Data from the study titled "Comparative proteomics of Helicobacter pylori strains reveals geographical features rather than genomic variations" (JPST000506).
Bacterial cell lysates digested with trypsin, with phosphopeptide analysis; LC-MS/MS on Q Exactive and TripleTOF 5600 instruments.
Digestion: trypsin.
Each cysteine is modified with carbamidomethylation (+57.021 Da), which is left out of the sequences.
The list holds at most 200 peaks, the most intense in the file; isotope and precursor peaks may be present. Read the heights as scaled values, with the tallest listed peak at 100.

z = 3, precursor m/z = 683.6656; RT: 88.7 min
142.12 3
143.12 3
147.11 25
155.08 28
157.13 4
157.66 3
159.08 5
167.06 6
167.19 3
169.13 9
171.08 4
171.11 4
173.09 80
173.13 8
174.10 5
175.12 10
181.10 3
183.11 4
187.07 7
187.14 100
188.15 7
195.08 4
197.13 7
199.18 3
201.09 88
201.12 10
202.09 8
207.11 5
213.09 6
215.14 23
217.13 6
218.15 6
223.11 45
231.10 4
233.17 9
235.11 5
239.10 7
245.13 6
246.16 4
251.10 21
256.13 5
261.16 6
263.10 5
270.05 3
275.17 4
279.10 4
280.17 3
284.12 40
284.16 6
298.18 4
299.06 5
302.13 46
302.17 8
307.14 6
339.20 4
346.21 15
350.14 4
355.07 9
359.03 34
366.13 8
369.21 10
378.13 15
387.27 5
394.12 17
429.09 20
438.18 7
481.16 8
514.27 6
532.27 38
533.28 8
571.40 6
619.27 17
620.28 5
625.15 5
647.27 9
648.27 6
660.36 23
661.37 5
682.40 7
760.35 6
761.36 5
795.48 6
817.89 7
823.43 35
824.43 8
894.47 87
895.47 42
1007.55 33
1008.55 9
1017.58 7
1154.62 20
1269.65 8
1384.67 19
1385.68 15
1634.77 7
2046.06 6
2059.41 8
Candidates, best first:
1) AETISYDDFIAYKGEAGAK [confident]
Calculated mass: 2047.9739 Da
Matched intensity: 74%
Assigned peaks:
147.11 y(1)
218.15 y(2)
275.17 y(3)
346.21 y(4)
532.27 y(6)
660.36 y(7)
823.43 y(8)
894.47 y(9)
1007.55 y(10)
1154.62 y(11)
1269.65 y(12)
1384.67 y(13)
1634.77 y(15)
817.89 y(15)^2+
201.09 b(2)
302.13 b(3)
201.12 y(2)-NH3
284.12 b(3)-H2O
173.09 a(2)
159.08 int. GE-CO
187.07 int. GE
187.14 int. TI-CO
197.13 int. TI-H2O
207.11 int. AY-CO
213.09 int. ET-H2O
215.14 int. TI
223.11 int. SY-CO
231.10 int. ET
233.17 int. FI-CO
235.11 int. AY
251.10 int. SY
261.16 int. FI
263.10 int. DF
279.10 int. YD
366.13 int. SYD
378.13 int. DDF
394.12 int. YDD
481.16 int. SYDD
174.10 a(2) iso1
188.15 int. TI-CO iso1
202.09 b(2) iso1
533.28 y(6) iso1
661.37 y(7) iso1
824.43 y(8) iso1
895.47 y(9) iso1
1008.55 y(10) iso1
1385.68 y(13) iso1